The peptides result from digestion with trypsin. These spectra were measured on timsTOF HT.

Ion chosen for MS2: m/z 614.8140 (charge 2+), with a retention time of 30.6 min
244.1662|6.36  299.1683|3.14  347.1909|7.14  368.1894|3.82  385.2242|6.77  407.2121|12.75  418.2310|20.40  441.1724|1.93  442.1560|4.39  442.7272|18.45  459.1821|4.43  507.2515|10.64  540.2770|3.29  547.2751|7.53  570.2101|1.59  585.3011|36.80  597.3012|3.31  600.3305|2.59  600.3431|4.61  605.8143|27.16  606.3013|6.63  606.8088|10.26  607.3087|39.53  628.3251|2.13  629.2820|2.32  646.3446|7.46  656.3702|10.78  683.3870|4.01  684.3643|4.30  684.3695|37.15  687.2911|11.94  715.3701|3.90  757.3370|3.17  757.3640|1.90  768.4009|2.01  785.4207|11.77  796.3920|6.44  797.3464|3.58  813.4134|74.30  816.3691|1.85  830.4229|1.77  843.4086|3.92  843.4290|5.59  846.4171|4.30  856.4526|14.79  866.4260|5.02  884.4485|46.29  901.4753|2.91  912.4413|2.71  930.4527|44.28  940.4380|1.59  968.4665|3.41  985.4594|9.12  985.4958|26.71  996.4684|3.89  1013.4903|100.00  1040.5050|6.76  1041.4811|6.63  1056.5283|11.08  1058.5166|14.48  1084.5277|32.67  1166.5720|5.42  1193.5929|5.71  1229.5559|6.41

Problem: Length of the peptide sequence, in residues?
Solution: Peptide length = 10 residues.

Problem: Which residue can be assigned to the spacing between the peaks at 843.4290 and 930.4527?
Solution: Taking the difference yields 87.0237, in agreement with serine (S), residue mass 87.0320.

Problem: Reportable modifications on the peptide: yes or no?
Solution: Yes, specifically carbamidomethylation on the N-terminus.

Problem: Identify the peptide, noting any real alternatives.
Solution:
1. [Carbamidomethyl]-IQSQDQIDPK: 0.85
2. other: 0.15

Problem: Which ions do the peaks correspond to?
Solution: 244.17 y_2, 600.33 y_5, 715.37 y_6, 843.43 y_7, 930.45 y_8, 1058.52 y_9, 299.17 b_2, 629.28 b_5, 757.34 b_6, 985.46 b_8, 912.44 y_8-18, 1040.51 y_9-18, 1041.48 y_9-17, 368.19 b_3-18, 605.81 precursor-18^2+, 606.30 precursor-17^2+

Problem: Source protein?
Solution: Capsid and scaffold protein (A0A6M4B771, Pseudomonas phage), residues 248 to 257.

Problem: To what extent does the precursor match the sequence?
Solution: By calculation the m/z is 614.8120, which means an error of +3.2 ppm.